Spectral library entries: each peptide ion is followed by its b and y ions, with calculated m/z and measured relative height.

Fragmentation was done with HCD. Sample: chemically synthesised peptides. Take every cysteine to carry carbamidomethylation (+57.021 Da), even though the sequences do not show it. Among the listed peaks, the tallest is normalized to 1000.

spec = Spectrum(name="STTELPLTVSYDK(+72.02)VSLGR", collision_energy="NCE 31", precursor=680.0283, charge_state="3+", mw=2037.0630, ions=[(175.1190, 1000, "y1"), (189.0870, 281, "b2"), (232.1404, 241, "y2"), (345.2245, 210, "y3"), (419.1772, 263, "b4"), (423.7376, 74, "y7^2"), (432.2565, 624, "y4"), (505.2693, 23, "y8^2"), (531.3250, 191, "y5"), (532.2613, 81, "b5"), (598.3195, 26, "y10^2"), (629.3141, 146, "b6"), (648.8433, 93, "y11^2"), (731.4410, 352, "y6"), (742.3981, 121, "b7"), (753.9117, 135, "y13^2"), (810.4538, 49, "y14^2"), (843.4458, 71, "b8"), (846.4680, 562, "y7"), (942.5142, 17, "b9"), (1009.5313, 307, "y8"), (1029.5463, 33, "b10"), (1096.5634, 415, "y9"), (1195.6317, 75, "y10"), (1296.6794, 30, "y11")])

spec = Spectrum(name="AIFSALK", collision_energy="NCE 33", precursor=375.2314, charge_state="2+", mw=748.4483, ions=[(147.1128, 1000, "y1"), (185.1284, 164, "b2"), (260.1969, 728, "y2"), (331.2340, 156, "y3"), (418.2660, 175, "y4"), (419.2289, 52, "b4"), (565.3344, 459, "y5"), (678.4185, 42, "y6")])

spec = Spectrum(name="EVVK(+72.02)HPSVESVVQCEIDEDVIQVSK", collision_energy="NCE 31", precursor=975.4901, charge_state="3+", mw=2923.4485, ions=[(147.1128, 296, "y1"), (229.1183, 331, "b2"), (234.1448, 1000, "y2"), (328.1867, 68, "b3"), (333.2133, 428, "y3"), (425.2269, 26, "b7^2"), (461.2718, 791, "y4"), (474.7611, 14, "b8^2"), (528.3028, 89, "b4"), (539.2824, 78, "b9^2"), (574.3559, 536, "y5"), (582.7984, 300, "b10^2"), (632.3326, 208, "b11^2"), (637.8273, 17, "y11^2"), (665.3617, 394, "b5"), (673.4243, 244, "y6"), (681.8668, 138, "b12^2"), (745.8961, 45, "b13^2"), (762.4145, 20, "b6"), (788.4512, 253, "y7"), (831.4062, 5, "y14^2"), (849.4465, 140, "b7"), (917.4938, 356, "y8"), (948.5149, 120, "b8"), (1004.4882, 194, "b17^2"), (1032.5208, 910, "y9"), (1077.5575, 136, "b9"), (1082.0280, 27, "y19^2"), (1145.6049, 444, "y10"), (1164.5895, 338, "b10"), (1232.5992, 4, "b21^2"), (1263.6580, 514, "b11"), (1274.6475, 286, "y11"), (1296.6285, 19, "b22^2"), (1362.7263, 551, "b12"), (1490.7849, 168, "b13")])

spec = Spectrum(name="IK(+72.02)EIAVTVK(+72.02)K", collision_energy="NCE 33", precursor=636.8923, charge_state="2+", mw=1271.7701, ions=[(147.1128, 120, "y1"), (314.2074, 754, "b2"), (347.2289, 696, "y2"), (414.2473, 10, "b7^2"), (415.7709, 9, "y7^2"), (443.2500, 666, "b3"), (446.2973, 216, "y3"), (547.3450, 433, "y4"), (556.3341, 59, "b4"), (580.3503, 110, "y9^2"), (627.3712, 40, "b5"), (646.4134, 260, "y5"), (717.4505, 638, "y6"), (726.4396, 28, "b6"), (827.4873, 9, "b7"), (830.5346, 542, "y7"), (959.5771, 1000, "y8"), (1159.6932, 197, "y9")])

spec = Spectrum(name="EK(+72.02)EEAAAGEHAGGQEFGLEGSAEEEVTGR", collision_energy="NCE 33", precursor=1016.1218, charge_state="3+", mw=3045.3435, ions=[(175.1190, 164, "y1"), (232.1404, 155, "y2"), (330.1660, 440, "b2"), (333.1881, 191, "y3"), (432.2565, 214, "y4"), (459.2086, 155, "b3"), (561.2991, 165, "y5"), (690.3417, 264, "y6"), (819.3843, 190, "y7"), (890.4214, 228, "y8"), (977.4534, 199, "y9"), (1030.4694, 131, "y20^2"), (1034.4749, 1000, "y10"), (1035.4559, 409, "b20^2"), (1123.5015, 143, "y22^2"), (1124.4855, 87, "b10"), (1159.0200, 87, "y23^2"), (1163.5175, 644, "y11"), (1194.5386, 111, "y24^2"), (1195.5226, 90, "b11"), (1230.0571, 78, "y25^2"), (1276.6016, 122, "y12"), (1294.5784, 125, "y26^2"), (1333.6230, 399, "y13"), (1480.6914, 164, "y14"), (1609.7340, 68, "y15"), (1851.8356, 84, "y18")])

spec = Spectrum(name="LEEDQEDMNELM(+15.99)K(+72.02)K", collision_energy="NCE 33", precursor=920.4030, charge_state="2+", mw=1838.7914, ions=[(147.1128, 283, "y1"), (243.1339, 1000, "b2"), (347.2289, 734, "y2"), (494.2643, 685, "y3"), (607.3484, 421, "y4"), (736.3909, 362, "y5"), (850.4339, 373, "y6"), (981.4744, 360, "y7"), (1096.5013, 489, "y8"), (1225.5439, 381, "y9")])